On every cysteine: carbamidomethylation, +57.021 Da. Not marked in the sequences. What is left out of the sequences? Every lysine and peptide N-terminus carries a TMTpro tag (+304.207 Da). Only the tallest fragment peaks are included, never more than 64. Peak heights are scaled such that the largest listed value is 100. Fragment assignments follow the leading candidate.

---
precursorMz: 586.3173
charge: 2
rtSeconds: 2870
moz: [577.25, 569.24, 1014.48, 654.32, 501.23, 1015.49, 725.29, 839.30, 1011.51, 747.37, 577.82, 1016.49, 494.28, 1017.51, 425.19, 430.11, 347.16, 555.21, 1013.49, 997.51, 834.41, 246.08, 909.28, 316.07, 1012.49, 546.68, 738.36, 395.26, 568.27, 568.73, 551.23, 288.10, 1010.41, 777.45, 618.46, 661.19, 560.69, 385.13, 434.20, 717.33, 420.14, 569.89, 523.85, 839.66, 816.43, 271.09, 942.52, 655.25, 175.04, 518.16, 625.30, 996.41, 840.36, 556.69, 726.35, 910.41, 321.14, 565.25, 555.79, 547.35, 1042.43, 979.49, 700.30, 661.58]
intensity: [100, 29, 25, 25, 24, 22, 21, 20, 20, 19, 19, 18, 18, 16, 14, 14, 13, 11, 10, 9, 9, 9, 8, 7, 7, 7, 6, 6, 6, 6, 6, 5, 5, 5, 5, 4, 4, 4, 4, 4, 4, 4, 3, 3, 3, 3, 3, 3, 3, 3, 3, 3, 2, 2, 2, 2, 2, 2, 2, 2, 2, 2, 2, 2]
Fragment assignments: 175.04 -> y1; 425.19 -> y3; 738.36 -> y6; 434.20 -> b1; 618.46 -> b3; 747.37 -> b4; 834.41 -> b5; 997.51 -> b6; 321.14 -> y2-NH3; 816.43 -> b5-H2O; 979.49 -> b6-H2O; 577.25 -> precursor-H2O²⁺
Top hit: EALESYR [95%]
Modifications: only the fixed ones; Monoisotopic mass: 1170.6205 Da; Share of listed intensity explained: 28%; Order taken from the database: A2-L3

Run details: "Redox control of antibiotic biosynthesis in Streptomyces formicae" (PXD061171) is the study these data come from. This one is from Streptomyces formicae. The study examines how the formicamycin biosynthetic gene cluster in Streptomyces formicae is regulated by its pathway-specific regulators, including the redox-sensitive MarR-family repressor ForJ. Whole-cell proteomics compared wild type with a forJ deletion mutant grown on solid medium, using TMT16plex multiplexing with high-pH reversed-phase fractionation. Sample details: material: whole-cell biomass; medium: SFM agar; time: 5 days growth. Digestion of the proteins employed trypsin. Measured on Orbitrap Eclipse (CID). MS2 resolution: low (0.5 m/z tolerance).